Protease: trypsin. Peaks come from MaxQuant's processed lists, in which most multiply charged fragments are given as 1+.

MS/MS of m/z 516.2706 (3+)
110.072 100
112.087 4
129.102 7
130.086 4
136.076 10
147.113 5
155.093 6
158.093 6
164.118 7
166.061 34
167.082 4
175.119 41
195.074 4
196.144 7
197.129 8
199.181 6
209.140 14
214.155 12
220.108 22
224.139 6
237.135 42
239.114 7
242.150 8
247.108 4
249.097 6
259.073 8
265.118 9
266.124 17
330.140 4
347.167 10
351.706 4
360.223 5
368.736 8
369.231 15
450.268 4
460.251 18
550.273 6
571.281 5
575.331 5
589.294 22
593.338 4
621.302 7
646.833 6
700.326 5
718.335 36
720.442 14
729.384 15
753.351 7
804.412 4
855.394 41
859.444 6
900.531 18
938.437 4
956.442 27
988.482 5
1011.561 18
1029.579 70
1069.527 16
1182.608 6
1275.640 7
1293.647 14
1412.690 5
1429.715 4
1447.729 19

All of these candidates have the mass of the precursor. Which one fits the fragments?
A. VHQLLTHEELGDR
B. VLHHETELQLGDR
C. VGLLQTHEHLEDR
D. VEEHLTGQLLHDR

It is A, VHQLLTHEELGDR.

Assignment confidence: 0.99
Fragment ions:
110.072 → imm H
237.135 → b2
175.119 → y1
855.394 → y7
718.335 → y6
956.442 → y8
589.294 → y5
1447.729 → y12
460.251 → y4
266.124 → internal-HQ
1069.527 → y9
209.140 → a2
1293.647 → y11-NH3
214.155 → internal-QL-CO
347.167 → y3
242.150 → internal-QL
239.114 → internal-TH
1182.608 → y10
158.093 → y1-NH3
646.833 → y11-H2O 2+
700.326 → y6-H2O
571.281 → y5-H2O
112.087 → imm R-NH3
1429.715 → y12-H2O
938.437 → y8-H2O
330.140 → y3-NH3